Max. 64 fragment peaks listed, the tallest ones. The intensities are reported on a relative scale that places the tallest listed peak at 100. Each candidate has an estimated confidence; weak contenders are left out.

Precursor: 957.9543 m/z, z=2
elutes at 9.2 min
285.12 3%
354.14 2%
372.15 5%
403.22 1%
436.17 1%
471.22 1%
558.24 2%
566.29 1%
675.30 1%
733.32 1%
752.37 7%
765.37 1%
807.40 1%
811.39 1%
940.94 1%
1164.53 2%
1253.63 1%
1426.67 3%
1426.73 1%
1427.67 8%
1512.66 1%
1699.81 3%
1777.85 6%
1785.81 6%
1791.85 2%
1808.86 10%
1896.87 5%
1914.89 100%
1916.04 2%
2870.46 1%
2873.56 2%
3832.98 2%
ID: [Carbamidomethyl]-ASSSVSSSYLHWYQQK
Probability correct: 0.40
Alternative assignments: none close
Identified fragments: 1914.89 [precursor]; 752.37 [y5]; 372.15 [b4-H2O]; 1426.67 [y11]; 1699.81 [y14]; 285.12 [b3-H2O]; 558.24 [b6-H2O]; 471.22 [b5-H2O]; 403.22 [y3]; 675.30 [b12^2+]; 1512.66 [b13]; 566.29 [y4]

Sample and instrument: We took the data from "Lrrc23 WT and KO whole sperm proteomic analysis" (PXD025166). Species sampled: Mus musculus. The sample: material: sperm; genotype: Lrrc23 knockout; extract: urea lysate, trypsin digest. Proteolysis was carried out with trypsin. Instrument used: timsTOF Pro.